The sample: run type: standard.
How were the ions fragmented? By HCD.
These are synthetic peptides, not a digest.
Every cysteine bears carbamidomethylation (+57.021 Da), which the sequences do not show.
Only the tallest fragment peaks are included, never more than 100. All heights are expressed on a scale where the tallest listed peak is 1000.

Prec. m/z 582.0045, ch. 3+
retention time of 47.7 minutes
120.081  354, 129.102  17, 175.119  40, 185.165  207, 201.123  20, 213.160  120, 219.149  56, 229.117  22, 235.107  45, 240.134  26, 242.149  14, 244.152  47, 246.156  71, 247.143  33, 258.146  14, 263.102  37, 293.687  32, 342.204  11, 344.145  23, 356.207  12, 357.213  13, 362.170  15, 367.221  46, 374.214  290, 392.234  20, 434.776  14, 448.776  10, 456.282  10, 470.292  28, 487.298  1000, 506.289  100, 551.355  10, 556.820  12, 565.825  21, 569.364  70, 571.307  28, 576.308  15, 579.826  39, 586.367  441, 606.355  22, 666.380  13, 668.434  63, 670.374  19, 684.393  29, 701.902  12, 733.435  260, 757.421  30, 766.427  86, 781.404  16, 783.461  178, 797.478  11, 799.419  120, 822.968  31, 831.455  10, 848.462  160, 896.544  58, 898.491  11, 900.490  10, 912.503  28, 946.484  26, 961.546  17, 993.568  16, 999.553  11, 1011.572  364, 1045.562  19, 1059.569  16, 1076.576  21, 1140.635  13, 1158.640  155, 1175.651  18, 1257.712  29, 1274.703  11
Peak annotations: [(120.081, "imm F"), (175.119, "y1"), (185.165, "a2"), (201.123, "internal DI-CO"), (213.160, "b2"), (219.149, "internal FV-CO"), (229.117, "internal DI"), (235.107, "internal DF-CO"), (240.134, "internal EK-H2O"), (242.149, "internal LQ"), (244.152, "y4(2+)"), (246.156, "y2"), (247.143, "internal FV"), (258.146, "internal EK"), (263.102, "internal DF"), (293.687, "y5(2+)"), (342.204, "b3"), (344.145, "internal DID"), (356.207, "y3-H2O"), (357.213, "internal EKV"), (362.170, "internal DFV"), (367.221, "y6(2+)"), (374.214, "y3"), (392.234, "b7(2+)"), (448.776, "b8(2+)"), (456.282, "internal EKVV"), (470.292, "b4"), (487.298, "y4"), (506.289, "b9(2+)"), (551.355, "b5-H2O"), (569.364, "b5"), (571.307, "b10-NH3(2+)"), (579.826, "b10(2+)"), (586.367, "y5"), (668.434, "b6"), (701.902, "y12(2+)"), (733.435, "y6"), (757.421, "y13-H2O(2+)"), (766.427, "y13(2+)"), (783.461, "b7"), (822.968, "y14(2+)"), (848.462, "y7"), (896.544, "b8"), (961.546, "y8"), (993.568, "b9-H2O"), (1011.572, "b9"), (1076.576, "y9"), (1140.635, "b10-H2O"), (1158.640, "b10"), (1175.651, "y10"), (1257.712, "b11"), (1274.703, "y11")]
Putative IDs: {"VIEKVVDIDFVLQAR": 0.99}
PTMs: none
Chemical formula: C80H134N20O23
Precursor mass error: -0.8 ppm
Explained intensity: 92%
Precursor neutral mass: 1742.992 Da